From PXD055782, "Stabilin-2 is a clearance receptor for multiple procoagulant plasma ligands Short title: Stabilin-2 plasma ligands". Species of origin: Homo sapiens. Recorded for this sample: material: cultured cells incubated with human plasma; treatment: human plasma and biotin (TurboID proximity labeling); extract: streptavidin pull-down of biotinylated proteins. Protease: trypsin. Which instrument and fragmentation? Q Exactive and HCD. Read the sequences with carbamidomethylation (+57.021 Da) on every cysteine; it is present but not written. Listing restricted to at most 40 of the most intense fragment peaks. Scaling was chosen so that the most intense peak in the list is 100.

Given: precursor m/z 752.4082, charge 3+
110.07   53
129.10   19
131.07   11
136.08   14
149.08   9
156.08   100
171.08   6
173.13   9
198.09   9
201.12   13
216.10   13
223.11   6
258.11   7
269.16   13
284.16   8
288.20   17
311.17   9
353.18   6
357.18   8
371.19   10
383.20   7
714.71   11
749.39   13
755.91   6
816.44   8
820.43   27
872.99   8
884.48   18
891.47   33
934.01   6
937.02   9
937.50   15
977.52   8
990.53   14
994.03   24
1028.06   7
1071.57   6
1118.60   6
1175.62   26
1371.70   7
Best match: ISTSVKELENFRNLLQNIH (0.99)
PTMs: none; Calculated monoisotopic mass: 2254.2070 Da; Precursor mass error: -1.9 ppm; Bonds covered: 12 of 18; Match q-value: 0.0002; Source protein: ERO1-like protein alpha (ERO1A, Q96HE7); Protein's organism: Homo sapiens; Observed mass: 2254.203 Da; Order not fixed by the main ion series: L8-L14
Fragment assignments: 156.08 -> y1 | 110.07 -> imm(H) | 820.43 -> y13^2 | 994.03 -> b17^2 | 884.48 -> y14^2 | 990.53 -> y8-NH3 | 201.12 -> b2 | 269.16 -> y2 | 714.71 -> y18^3 | 371.19 -> b4-H2O | 937.02 -> b16^2 | 173.13 -> a2 | 816.44 -> b14^2 | 977.52 -> y16^2 | 284.16 -> b3-H2O | 872.99 -> b15^2 | 357.18 -> int. LEN | 383.20 -> y3 | 1028.06 -> y17^2 | 755.91 -> y12^2 | 934.01 -> y15^2 | 1071.57 -> y18^2